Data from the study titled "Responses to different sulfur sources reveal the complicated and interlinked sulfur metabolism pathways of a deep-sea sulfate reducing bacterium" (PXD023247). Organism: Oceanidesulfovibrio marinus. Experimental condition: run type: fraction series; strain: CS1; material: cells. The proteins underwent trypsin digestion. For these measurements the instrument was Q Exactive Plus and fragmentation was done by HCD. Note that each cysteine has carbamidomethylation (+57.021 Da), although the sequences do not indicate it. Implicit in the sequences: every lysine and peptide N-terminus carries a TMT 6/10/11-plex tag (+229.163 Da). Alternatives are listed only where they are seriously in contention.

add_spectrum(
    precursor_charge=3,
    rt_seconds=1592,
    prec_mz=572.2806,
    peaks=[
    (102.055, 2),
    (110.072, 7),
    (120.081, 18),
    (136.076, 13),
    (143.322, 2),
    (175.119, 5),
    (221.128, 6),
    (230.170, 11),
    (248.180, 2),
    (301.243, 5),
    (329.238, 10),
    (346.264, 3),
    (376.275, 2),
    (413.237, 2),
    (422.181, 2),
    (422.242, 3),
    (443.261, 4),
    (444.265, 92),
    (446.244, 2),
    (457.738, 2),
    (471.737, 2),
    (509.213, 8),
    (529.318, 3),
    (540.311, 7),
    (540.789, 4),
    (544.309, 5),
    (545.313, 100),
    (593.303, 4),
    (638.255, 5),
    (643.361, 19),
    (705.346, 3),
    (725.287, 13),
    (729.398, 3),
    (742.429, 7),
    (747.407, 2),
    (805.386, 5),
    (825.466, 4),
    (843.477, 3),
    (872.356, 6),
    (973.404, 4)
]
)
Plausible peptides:
  NVEAVTFSESCSR [secure, 98%]
Modifications: only the fixed ones; Chemical formula: C68[13C]4H116N19[15N]O26S; Precursor mass error: +0.3 ppm; Intensity explained: 27%; Backbone bonds with an ion: 8 of 12; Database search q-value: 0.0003; Neutral mass: 1713.820 Da; Residues the ladder does not order: N1-A4, C11-S12
Ions assigned:
m/z 102.06: imm E
m/z 120.08: imm F
m/z 175.12: y1
m/z 230.17: intact tag
m/z 422.18: y3
m/z 509.21: y4
m/z 638.26: y5
m/z 643.36: b4
m/z 725.29: y6
m/z 742.43: b5
m/z 825.47: b6-H2O
m/z 843.48: b6
m/z 872.36: y7
m/z 973.40: y8